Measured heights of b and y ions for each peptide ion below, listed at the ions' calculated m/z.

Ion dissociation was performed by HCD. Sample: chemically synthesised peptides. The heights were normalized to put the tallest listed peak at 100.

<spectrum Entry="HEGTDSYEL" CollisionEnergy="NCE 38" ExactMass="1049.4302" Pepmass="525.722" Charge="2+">
<mz>132.102 267.109 540.205 627.237 790.300</mz>
<relInt>100 45 32 59 18</relInt>
<ion>"y1" "b2" "b5" "b6" "b7"</ion>
</spectrum>

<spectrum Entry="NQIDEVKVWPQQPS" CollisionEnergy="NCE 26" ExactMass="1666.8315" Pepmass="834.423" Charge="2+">
<mz>106.050 203.103 243.109 331.161 356.193 471.220 556.273 600.262 669.346 699.331 733.375 742.352 827.426 926.494 969.515 1068.584 1112.573 1197.626 1209.626 1312.653 1337.685 1425.737 1465.743</mz>
<relInt>3 100 58 13 21 5 70 10 6 13 19 22 4 28 13 9 71 6 4 19 10 13 28</relInt>
<ion>"y1" "y2" "b2" "y3" "b3" "b4" "y5" "b5" "b11^2" "b6" "b12^2" "y6" "b7" "b8" "y8" "y9" "b9" "y10" "b10" "y11" "b11" "y12" "b12"</ion>
</spectrum>

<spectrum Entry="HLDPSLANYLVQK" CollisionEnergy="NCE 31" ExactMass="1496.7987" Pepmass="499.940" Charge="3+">
<mz>147.113 251.150 275.171 275.635 325.697 332.177 366.177 367.695 374.240 382.719 424.717 463.230 487.324 506.248 550.262 650.387 663.346 676.354 734.383 764.430 835.467 848.426 948.551 1011.489 1124.573 1223.642</mz>
<relInt>19 38 34 3 3 2 59 4 52 2 2 11 47 5 100 41 83 1 27 66 39 26 5 7 1 1</relInt>
<ion>"y1" "b2" "y2" "b5^2" "y5^2" "b6^2" "b3" "b7^2" "y3" "y6^2" "b8^2" "b4" "y4" "b9^2" "b5" "y5" "b6" "b12^2" "b7" "y6" "y7" "b8" "y8" "b9" "b10" "b11"</ion>
</spectrum>

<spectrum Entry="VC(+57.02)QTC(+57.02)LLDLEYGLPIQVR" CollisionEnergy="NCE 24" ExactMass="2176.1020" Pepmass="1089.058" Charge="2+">
<mz>175.119 274.187 402.246 612.383 782.488 875.411 945.552 990.438 1074.594 1187.678 1302.705 1415.789 1528.873 1565.734</mz>
<relInt>15 12 14 100 38 18 54 23 35 26 39 26 17 15</relInt>
<ion>"y1" "y2" "y3" "y5" "y7" "b7" "y8" "b8" "y9" "y10" "y11" "y12" "y13" "b13"</ion>
</spectrum>

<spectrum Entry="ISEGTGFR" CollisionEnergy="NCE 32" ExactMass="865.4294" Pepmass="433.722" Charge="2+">
<mz>175.119 201.123 240.632 322.187 379.209 480.257 537.278 666.321 753.353</mz>
<relInt>7 11 1 2 6 5 41 49 100</relInt>
<ion>"y1" "b2" "y4^2" "y2" "y3" "y4" "y5" "y6" "y7"</ion>
</spectrum>

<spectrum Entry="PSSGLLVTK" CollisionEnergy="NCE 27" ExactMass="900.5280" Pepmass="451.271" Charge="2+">
<mz>147.113 185.092 248.160 272.124 347.229 460.313 555.314 630.419 654.382 717.451 755.430 804.483</mz>
<relInt>18 33 24 3 9 6 11 13 7 66 3 100</relInt>
<ion>"y1" "b2" "y2" "b3" "y3" "y4" "b6" "y6" "b7" "y7" "b8" "y8"</ion>
</spectrum>

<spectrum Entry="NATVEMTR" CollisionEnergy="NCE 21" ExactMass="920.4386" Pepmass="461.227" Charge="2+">
<mz>186.087 287.135 318.163 404.205 407.207 536.250 635.318 736.366 807.403</mz>
<relInt>62 13 9 7 9 51 66 100 7</relInt>
<ion>"b2" "b3" "y5^2" "y7^2" "y3" "y4" "y5" "y6" "y7"</ion>
</spectrum>

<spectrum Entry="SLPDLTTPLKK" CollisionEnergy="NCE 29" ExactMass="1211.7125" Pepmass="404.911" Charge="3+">
<mz>147.113 201.123 243.176 275.208 293.700 298.176 388.292 400.766 413.203 458.279 485.345 506.806 563.348 586.392 687.440 800.524 915.551</mz>
<relInt>16 38 13 16 2 4 7 3 1 7 55 100 1 20 35 38 45</relInt>
<ion>"y1" "b2" "y4^2" "y2" "y5^2" "b3" "y3" "y7^2" "b4" "y8^2" "y4" "y9^2" "y10^2" "y5" "y6" "y7" "y8"</ion>
</spectrum>

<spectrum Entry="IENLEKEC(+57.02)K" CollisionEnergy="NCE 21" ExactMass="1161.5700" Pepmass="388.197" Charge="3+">
<mz>147.113 243.134 282.644 307.143 347.165 357.177 403.707 428.724 436.186 460.729 470.261 508.740 525.250 564.281 599.304 693.324 806.408 920.451</mz>
<relInt>1 7 1 5 1 2 3 1 2 33 1 1 100 3 1 3 2 1</relInt>
<ion>"y1" "b2" "y4^2" "y2" "y5^2" "b3" "y6^2" "b7^2" "y3" "y7^2" "b4" "b8^2" "y8^2" "y4" "b5" "y5" "y6" "y7"</ion>
</spectrum>

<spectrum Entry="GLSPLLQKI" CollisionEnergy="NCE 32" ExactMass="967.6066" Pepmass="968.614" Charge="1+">
<mz>258.145 260.197 355.198 388.255 468.282 501.340 581.366 709.424 711.476 798.508</mz>
<relInt>14 48 22 54 73 27 70 38 100 29</relInt>
<ion>"b3" "y2" "b4" "y3" "b5" "y4" "b6" "b7" "y6" "y7"</ion>
</spectrum>

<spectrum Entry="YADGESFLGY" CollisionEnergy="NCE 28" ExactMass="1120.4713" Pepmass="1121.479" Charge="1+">
<mz>182.081 235.108 239.103 350.135 352.187 407.156 499.255 536.199 586.287 623.231 715.330 770.299 772.351 883.383 887.378 940.405 958.415</mz>
<relInt>7 60 10 55 36 24 15 100 19 71 2 78 4 51 6 18 3</relInt>
<ion>"y1" "b2" "y2" "b3" "y3" "b4" "y4" "b5" "y5" "b6" "y6" "b7" "y7" "b8" "y8" "b9" "y9"</ion>
</spectrum>

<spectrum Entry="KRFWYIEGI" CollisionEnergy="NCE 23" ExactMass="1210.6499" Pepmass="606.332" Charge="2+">
<mz>132.102 189.123 318.166 447.753 512.274 540.785 781.414 894.498 1023.541</mz>
<relInt>27 20 22 25 100 52 21 52 27</relInt>
<ion>"y1" "y2" "y3" "b6^2" "b7^2" "b8^2" "b5" "b6" "b7"</ion>
</spectrum>

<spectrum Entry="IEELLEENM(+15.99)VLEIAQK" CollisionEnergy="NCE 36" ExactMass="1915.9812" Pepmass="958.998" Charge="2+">
<mz>147.113 243.134 275.171 346.208 372.177 459.293 485.261 588.335 598.345 701.419 800.488 947.523 1061.566 1190.609 1319.651 1432.735</mz>
<relInt>10 100 10 38 96 20 22 22 2 20 7 2 7 2 5 2</relInt>
<ion>"y1" "b2" "y2" "y3" "b3" "y4" "b4" "y5" "b5" "y6" "y7" "y8" "y9" "y10" "y11" "y12"</ion>
</spectrum>

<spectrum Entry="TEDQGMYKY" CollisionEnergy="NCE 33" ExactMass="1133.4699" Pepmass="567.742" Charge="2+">
<mz>182.081 231.098 310.176 346.124 473.239 474.183 531.205 604.280 661.301 789.360 904.387 1033.430</mz>
<relInt>26 92 77 27 43 2 8 11 48 20 100 19</relInt>
<ion>"y1" "b2" "y2" "b3" "y3" "b4" "b5" "y4" "y5" "y6" "y7" "y8"</ion>
</spectrum>